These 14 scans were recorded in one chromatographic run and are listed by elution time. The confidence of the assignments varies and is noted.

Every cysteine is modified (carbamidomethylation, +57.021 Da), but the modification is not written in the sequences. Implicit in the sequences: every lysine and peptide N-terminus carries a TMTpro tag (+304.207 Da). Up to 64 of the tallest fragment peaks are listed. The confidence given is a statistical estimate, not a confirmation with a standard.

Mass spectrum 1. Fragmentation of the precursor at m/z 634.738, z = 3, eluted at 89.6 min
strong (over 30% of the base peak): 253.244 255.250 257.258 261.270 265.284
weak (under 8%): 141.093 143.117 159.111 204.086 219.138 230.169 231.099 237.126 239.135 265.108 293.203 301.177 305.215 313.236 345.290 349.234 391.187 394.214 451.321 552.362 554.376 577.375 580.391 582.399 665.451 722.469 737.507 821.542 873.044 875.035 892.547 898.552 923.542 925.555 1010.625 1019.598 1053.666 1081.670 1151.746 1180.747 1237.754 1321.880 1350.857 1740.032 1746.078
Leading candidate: KICAVGITK
Confidence in the match: very likely
Explained intensity: 6%
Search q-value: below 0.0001
Organism: Cricetulus griseus
Stretches of unproven order: I2-C3
Fragment annotation: 451.321 -> y1, 552.362 -> y2, 665.451 -> y3, 722.469 -> y4, 821.542 -> y5, 737.507 -> b1, 1010.625 -> b3, 1081.670 -> b4, 1180.747 -> b5, 1237.754 -> b6, 1350.857 -> b7, 1053.666 -> a4, 305.215 -> tag ion

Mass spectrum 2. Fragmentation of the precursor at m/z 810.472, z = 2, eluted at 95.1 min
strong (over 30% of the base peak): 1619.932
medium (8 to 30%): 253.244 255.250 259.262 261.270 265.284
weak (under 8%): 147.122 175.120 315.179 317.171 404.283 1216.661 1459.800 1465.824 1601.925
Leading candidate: VASVQSLGGTGALR
Confidence in the match: toss-up
Fragment annotation: 175.120 -> y1, 1216.661 -> y13, 404.283 -> b1, 1619.932 -> precursor

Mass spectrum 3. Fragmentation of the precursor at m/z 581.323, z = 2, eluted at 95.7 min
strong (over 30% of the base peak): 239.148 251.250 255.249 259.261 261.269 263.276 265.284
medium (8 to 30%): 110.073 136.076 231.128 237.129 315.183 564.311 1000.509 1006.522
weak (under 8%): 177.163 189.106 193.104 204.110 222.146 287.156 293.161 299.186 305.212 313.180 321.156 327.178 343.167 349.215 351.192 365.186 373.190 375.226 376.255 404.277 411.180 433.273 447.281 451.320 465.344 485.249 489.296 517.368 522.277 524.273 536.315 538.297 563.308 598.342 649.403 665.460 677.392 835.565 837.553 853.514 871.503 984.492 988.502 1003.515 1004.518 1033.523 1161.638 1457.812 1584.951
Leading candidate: AGMIFYR
Confidence in the match: very likely
Explained intensity: 9%
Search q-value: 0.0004
Stretches of unproven order: F5-R7
Fragment annotation: 485.249 -> y3, 598.342 -> y4, 365.186 -> y5^2+, 376.255 -> b1, 433.273 -> b2, 564.311 -> b3, 677.392 -> b4, 321.156 -> y2-NH3, 536.315 -> a3, 649.403 -> a4, 1161.638 -> precursor, 136.076 -> imm Y, 305.212 -> tag ion

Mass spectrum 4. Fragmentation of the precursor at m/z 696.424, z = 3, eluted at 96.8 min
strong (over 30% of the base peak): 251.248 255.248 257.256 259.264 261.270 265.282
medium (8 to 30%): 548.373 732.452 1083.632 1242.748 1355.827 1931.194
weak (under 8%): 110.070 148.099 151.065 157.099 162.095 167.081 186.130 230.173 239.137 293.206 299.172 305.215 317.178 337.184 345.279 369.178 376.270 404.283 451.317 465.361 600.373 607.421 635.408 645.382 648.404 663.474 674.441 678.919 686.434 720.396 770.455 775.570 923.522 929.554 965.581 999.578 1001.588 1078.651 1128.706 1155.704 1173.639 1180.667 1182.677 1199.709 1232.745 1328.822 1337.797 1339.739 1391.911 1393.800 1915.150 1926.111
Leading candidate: FKAEASLPSPK
Confidence in the match: very likely
Explained intensity: 10%
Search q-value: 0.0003
Stretches of unproven order: F1-A5
Fragment annotation: 451.317 -> y1, 548.373 -> y2, 635.408 -> y3, 732.452 -> y4, 1155.704 -> b5, 1242.748 -> b6, 1355.827 -> b7, 770.455 -> b9^2+, 1337.797 -> b7-H2O, 305.215 -> tag ion

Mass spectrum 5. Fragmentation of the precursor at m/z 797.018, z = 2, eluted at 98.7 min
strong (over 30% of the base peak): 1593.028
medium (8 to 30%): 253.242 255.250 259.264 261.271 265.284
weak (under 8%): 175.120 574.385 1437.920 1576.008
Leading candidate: GLVGEIIKR
Confidence in the match: very likely
Explained intensity: 54%
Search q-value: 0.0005
Organism: Cricetulus griseus
Stretches of unproven order: G1-V3, G4-K8
Fragment annotation: 175.120 -> y1, 574.385 -> b3, 1593.028 -> precursor

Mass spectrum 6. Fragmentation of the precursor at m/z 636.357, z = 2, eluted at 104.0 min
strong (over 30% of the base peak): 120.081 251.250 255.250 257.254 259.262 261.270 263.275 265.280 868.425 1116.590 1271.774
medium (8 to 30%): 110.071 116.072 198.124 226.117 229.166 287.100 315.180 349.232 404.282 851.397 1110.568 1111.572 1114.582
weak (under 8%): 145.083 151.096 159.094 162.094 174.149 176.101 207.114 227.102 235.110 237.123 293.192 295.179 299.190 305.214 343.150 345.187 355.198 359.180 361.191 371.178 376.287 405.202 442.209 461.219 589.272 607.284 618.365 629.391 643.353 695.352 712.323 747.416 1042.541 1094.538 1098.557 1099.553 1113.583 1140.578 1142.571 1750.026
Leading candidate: VPQFSFSR
Confidence in the match: very likely
Explained intensity: 12%
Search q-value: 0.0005
Stretches of unproven order: P2-Q3, F4-R8
Fragment annotation: 868.425 -> y7, 404.282 -> b1, 629.391 -> b3, 851.397 -> y7-NH3, 376.287 -> a1, 120.081 -> imm F, 305.214 -> tag ion

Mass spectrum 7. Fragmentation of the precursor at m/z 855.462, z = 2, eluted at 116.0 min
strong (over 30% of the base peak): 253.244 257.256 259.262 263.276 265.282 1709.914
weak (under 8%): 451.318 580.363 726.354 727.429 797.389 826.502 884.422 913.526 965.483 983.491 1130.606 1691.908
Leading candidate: NCFASVFEK
Confidence in the match: very likely
Explained intensity: 41%
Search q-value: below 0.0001
Organism: Cricetulus griseus
Stretches of unproven order: N1-F3
Fragment annotation: 451.318 -> y1, 580.363 -> y2, 727.429 -> y3, 826.502 -> y4, 913.526 -> y5, 726.354 -> b3, 797.389 -> b4, 884.422 -> b5, 983.491 -> b6, 965.483 -> b6-H2O, 1709.914 -> precursor

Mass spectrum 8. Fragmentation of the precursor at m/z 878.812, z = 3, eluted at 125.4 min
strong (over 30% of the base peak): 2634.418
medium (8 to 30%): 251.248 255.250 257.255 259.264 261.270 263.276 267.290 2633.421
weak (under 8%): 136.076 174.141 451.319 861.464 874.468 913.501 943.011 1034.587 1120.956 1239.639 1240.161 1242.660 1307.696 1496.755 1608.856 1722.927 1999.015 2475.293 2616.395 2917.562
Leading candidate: ITFRPDSADGMLLYNGQK
Confidence in the match: very likely
Explained intensity: 45%
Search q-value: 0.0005
Stretches of unproven order: I1-D6, S7-D9, G10-L12, G16-Q17
Fragment annotation: 451.319 -> y1, 913.501 -> y5, 1034.587 -> b6, 1307.696 -> b9, 1608.856 -> b12, 861.464 -> b13^2+, 943.011 -> b14^2+, 1999.015 -> b15, 1496.755 -> y11-NH3, 2634.418 -> precursor, 136.076 -> imm Y

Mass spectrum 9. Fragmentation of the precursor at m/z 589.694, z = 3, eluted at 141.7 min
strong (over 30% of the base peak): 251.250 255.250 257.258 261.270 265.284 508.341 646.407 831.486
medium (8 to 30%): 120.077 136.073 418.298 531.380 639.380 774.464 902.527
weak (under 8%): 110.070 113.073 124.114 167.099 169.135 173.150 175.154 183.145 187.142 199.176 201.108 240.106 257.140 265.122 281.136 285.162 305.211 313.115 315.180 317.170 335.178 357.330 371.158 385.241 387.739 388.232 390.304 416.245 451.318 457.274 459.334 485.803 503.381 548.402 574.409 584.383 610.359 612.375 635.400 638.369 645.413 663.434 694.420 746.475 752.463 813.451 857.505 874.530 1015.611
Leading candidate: LLDQGALLMGK
Confidence in the match: near certain
Explained intensity: 31%
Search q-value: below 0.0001
Organism: Cricetulus griseus
Stretches of unproven order: none
Fragment annotation: 451.318 -> y1, 508.341 -> y2, 639.380 -> y3, 752.463 -> y4, 418.298 -> b1, 531.380 -> b2, 646.407 -> b3, 774.464 -> b4, 831.486 -> b5, 902.527 -> b6, 1015.611 -> b7, 390.304 -> a1, 503.381 -> a2, 746.475 -> a4, 874.530 -> a6, 305.211 -> tag ion

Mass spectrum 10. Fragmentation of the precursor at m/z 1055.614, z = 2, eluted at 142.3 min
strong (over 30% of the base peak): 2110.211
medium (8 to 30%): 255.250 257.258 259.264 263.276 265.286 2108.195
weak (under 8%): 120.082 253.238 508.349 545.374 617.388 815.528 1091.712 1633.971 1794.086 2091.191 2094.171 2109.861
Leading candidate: QIAPGFEFTPPLGK
Confidence in the match: toss-up
Fragment annotation: 508.349 -> y2, 815.528 -> y5, 617.388 -> b3, 2110.211 -> precursor, 120.082 -> imm F

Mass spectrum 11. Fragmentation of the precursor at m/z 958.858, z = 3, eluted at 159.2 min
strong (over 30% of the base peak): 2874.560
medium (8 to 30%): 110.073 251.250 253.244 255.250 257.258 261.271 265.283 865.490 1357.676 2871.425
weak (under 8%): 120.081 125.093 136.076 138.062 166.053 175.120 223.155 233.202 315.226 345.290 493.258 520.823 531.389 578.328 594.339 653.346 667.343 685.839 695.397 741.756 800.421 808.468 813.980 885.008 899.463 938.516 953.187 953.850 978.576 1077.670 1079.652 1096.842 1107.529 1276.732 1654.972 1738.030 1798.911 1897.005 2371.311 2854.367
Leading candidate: STTTIGLVQALGAHLNQNVFACVR
Confidence in the match: very likely
Explained intensity: 56%
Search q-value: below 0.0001
Stretches of unproven order: S1-T3, Q9-A10, L11-A13, N16-V23
Fragment annotation: 175.120 -> y1, 1107.529 -> y9, 1357.676 -> y11, 899.463 -> y16^2+, 1897.005 -> y17, 594.339 -> b3, 695.397 -> b4, 808.468 -> b5, 865.490 -> b6, 978.576 -> b7, 1276.732 -> b10, 1654.972 -> b14, 953.187 -> precursor-NH3^3+, 2874.560 -> precursor, 110.073 -> imm H, 120.081 -> imm F

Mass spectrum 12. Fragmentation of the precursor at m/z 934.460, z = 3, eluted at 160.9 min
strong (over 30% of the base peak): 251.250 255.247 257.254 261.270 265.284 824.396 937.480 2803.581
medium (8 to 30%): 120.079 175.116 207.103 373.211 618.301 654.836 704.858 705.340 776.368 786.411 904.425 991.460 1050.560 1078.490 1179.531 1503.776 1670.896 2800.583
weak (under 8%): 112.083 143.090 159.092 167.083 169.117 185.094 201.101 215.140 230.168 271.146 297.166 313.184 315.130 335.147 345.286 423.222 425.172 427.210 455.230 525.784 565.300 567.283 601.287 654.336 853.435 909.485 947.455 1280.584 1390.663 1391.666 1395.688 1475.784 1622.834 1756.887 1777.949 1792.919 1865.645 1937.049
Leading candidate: EMMQILQETLTTSSQASPSVCR
Confidence in the match: near certain
Explained intensity: 30%
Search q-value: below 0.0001
Organism: Cricetulus griseus
Stretches of unproven order: E1-M2, M3-Q4, Q7-L10, P18-V20
Fragment annotation: 175.116 -> y1, 335.147 -> y2, 618.301 -> y5, 705.340 -> y6, 776.368 -> y7, 904.425 -> y8, 991.460 -> y9, 1078.490 -> y10, 1179.531 -> y11, 1280.584 -> y12, 565.300 -> b2, 824.396 -> b4, 937.480 -> b5, 1050.560 -> b6, 1622.834 -> b11, 1391.666 -> b9-NH3, 1503.776 -> b10-H2O, 1792.919 -> b13-H2O, 909.485 -> a5

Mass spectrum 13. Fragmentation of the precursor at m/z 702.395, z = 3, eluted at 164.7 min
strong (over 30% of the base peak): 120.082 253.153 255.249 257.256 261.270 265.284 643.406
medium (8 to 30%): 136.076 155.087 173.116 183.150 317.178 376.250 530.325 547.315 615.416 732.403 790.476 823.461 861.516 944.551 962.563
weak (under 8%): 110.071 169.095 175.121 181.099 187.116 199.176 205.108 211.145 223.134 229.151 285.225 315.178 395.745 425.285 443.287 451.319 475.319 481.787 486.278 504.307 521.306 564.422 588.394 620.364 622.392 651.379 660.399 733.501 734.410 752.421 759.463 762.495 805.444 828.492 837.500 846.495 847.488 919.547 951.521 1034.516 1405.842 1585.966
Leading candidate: NQIVSLLWDPVTPYR
Confidence in the match: very likely
Explained intensity: 10%
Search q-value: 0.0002
Organism: Cricetulus griseus
Stretches of unproven order: N1-Q2, L6-D9, P10-Y14
Fragment annotation: 175.121 -> y1, 732.403 -> y6, 547.315 -> b2, 660.399 -> b3, 759.463 -> b4, 846.495 -> b5, 828.492 -> b5-H2O, 136.076 -> imm Y

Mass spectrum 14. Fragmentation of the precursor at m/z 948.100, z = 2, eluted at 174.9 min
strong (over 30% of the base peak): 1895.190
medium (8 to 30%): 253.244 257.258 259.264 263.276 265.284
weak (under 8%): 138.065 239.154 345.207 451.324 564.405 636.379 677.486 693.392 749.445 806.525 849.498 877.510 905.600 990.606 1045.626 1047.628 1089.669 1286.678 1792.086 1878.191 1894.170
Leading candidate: MSLLQLVEILK
Confidence in the match: very likely
Explained intensity: 47%
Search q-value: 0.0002
Organism: Cricetulus griseus
Stretches of unproven order: M1-L3
Fragment annotation: 451.324 -> y1, 564.405 -> y2, 677.486 -> y3, 806.525 -> y4, 905.600 -> y5, 636.379 -> b3, 749.445 -> b4, 877.510 -> b5, 990.606 -> b6, 1089.669 -> b7, 1895.190 -> precursor

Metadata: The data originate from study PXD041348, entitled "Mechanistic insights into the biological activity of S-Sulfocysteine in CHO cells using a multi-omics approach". This one is from Cricetulus griseus. The sample: run type: fraction series; strain: CHO-K1 GS; material: cells; extract: tryptic peptides, high pH reversed-phase fraction; fraction: fraction 4. Proteins were subjected to digestion with trypsin. Mass spectrometer used: timsTOF Pro.